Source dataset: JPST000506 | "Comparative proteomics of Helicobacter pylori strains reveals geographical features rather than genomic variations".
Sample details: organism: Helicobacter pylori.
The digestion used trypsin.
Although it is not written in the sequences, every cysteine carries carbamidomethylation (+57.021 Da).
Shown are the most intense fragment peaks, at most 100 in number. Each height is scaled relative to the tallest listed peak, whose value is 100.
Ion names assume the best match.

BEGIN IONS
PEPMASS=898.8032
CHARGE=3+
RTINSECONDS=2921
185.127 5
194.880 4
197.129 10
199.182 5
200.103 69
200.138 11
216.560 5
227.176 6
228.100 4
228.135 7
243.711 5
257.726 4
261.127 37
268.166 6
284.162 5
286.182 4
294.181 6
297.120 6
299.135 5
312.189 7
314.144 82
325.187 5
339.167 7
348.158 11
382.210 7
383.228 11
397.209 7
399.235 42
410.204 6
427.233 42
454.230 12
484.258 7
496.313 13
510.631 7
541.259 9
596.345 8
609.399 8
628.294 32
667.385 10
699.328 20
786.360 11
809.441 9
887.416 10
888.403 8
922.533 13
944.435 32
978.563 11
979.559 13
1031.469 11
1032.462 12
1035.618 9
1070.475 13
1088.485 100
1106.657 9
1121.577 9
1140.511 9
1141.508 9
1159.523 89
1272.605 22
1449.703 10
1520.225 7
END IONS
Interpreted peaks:
ion	m/z
y3	397.209
y4	454.230
y5	541.259
y6	628.294
y7	699.328
y8	786.360
b2	200.103
b3	314.144
b4	427.233
b8	809.441
b9	922.533
b10	1035.618
b11	1106.657
b3-NH3	297.120
b4-NH3	410.204
a4	399.235
int(LPT-H2O)	294.181
int(LPT)	312.189
int(NLP)	325.187
int(PTIA)	383.228
int(PTIAL)	496.313
int(PTIALL)	609.399
Candidates:
#1 AQNLPTIALLAMGGTIAGSGASASSGSYK, good, 90%
PTMs: none | Chemical formula: C115H192N32O40S | Calculated monoisotopic mass: 2693.3694 Da | Precursor mass error: +6.8 ppm | Share of listed intensity explained: 44% | Backbone bonds with an ion: 13 of 28 | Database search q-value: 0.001 | Order not shown by the fragments: A1-Q2, P5-A8, M12-A21, S27-K29